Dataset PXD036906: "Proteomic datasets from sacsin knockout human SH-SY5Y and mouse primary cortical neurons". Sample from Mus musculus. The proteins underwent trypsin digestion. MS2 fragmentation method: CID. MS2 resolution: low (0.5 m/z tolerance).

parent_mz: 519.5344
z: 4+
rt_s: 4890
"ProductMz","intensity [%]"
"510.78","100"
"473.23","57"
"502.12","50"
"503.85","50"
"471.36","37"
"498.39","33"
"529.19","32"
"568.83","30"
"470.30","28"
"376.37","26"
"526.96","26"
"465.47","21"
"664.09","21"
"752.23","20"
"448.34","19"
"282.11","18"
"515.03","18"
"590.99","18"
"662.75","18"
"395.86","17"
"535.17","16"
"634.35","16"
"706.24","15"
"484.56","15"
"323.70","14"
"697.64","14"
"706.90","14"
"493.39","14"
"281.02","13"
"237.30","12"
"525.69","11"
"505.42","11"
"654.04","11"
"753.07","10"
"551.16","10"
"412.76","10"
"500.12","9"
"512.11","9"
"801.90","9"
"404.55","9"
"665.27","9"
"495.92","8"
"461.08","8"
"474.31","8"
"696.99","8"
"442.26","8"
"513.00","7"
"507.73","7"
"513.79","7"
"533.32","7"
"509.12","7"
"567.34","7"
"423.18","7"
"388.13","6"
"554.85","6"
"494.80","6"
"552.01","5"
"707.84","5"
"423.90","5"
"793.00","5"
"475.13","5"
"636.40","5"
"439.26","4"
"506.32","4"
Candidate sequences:
1. (tmt)-SFSLSGSQIDDHVPK(tmt) | almost certain
Error: -0.8 ppm
Intensity explained: 36%
Bond coverage: 9 of 14
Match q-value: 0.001
Protein match: Dihydropyrimidinase-related protein 5 (Dpysl5, Q9EQF6)
Position in protein: 532-546
What each peak is: 376.37: y1 or b5^2 | 439.26: b7-H2O^2 | 448.34: b7^2 | 470.30: y6^2 | 471.36: y11^3 | 473.23: y2 | 474.31: y2 iso1 | 512.11: b8^2 | 515.03: precursor-H2O^4 | 526.96: y7^2 | 533.32: b3-H2O | 551.16: b3 | 568.83: b9^2 | 590.99: y8^2 | 634.35: y9^2 | 662.75: y10^2 | 706.24: y11^2 | 752.23: b12^2 | 801.90: b13^2